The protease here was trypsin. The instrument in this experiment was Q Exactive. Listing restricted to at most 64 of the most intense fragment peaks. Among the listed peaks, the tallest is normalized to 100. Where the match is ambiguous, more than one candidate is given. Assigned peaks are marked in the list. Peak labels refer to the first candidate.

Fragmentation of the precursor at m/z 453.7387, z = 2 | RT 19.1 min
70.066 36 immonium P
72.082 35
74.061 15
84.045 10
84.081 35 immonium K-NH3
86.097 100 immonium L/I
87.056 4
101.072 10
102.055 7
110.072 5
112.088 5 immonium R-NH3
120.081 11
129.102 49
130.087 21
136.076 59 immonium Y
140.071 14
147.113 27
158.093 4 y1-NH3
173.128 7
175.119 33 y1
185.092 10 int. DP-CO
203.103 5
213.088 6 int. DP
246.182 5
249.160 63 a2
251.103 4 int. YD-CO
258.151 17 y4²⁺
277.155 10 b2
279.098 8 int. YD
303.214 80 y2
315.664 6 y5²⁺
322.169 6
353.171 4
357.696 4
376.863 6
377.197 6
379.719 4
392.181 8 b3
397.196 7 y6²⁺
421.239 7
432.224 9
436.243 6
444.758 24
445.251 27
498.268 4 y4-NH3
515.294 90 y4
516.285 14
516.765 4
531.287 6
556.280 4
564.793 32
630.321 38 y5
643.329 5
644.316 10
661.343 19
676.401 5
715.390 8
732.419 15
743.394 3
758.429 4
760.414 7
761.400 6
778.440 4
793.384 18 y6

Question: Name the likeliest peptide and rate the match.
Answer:
1) LYDPDKR: 99%